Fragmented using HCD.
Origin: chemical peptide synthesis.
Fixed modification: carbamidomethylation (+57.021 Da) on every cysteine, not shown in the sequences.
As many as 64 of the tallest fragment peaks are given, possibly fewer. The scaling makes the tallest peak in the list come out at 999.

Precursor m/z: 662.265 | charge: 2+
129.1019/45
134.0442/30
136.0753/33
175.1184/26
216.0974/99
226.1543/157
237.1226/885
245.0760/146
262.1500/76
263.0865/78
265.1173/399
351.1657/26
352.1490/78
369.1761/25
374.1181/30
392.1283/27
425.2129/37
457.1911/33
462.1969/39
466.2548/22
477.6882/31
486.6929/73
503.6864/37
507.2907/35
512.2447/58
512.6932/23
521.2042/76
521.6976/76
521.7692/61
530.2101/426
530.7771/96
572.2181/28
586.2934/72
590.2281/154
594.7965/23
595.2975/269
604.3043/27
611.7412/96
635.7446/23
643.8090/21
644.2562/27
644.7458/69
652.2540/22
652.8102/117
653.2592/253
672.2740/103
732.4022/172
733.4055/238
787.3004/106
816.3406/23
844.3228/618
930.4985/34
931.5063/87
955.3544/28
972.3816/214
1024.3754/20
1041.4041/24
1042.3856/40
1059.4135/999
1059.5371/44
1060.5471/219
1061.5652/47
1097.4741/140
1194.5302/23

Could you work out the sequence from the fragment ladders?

In neutral form, the 2+ precursor at m/z 662.265 has a mass of 1322.515 Da.

y ladder, starting at 19.018 for water plus a proton, read from the C-terminus:
y1 175.1184: +156.1006 = R
y2 262.1500: +87.0316 = S
y3 425.2129: +163.0629 = Y
y4 512.2447: +87.0318 = S
y5 672.2740: +160.0293 = C(+57.02)
y6 787.3004: +115.0264 = D
y7 844.3228: +57.0224 = G
y8 972.3816: +128.0588 = Q
y9 1059.4135: +87.0319 = S
Remaining mass between the last y ion and MH+: 264.11 = perhaps T + Y (order unknown)

The b-ion series, read from the N-terminus, with a start of 1.007 (one proton):
b2 265.1173: +264.1100 = perhaps T + Y (order unknown)
b3 352.1490: +87.0317 = S
b 652.2540: +300.1050 = perhaps H + Y, or N + W (order unknown)

These singly charged ions give only part of the sequence: [264.1100 Da]SQGDCSYSR.

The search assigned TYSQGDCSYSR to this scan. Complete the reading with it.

TY accounts for the 264.1100 gap (calc. 264.111).
Whole peptide: calculated 1322.520 Da, measured 1322.515.

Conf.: very strong
Assignments: {"y9": 1059.4135, "a2": 237.1226, "y7": 844.3228, "y9^2": 530.2101, "b2": 265.1173, "parent-18^2": 653.2592, "y8": 972.3816, "y6": 787.3004, "y5": 672.2740, "int SQ": 216.0974, "y10^2": 611.7412, "b3": 352.1490, "y2": 262.1500, "y9-17^2": 521.6976, "y9-18^2": 521.2042, "y8^2": 486.6929, "y4": 512.2447, "y9-17": 1042.3856, "b4-18": 462.1969, "y3": 425.2129, "imm. Y": 136.0753, "y8-18^2": 477.6882, "y8-17": 955.3544, "y1": 175.1184, "y9-18": 1041.4041, "b6": 652.2540}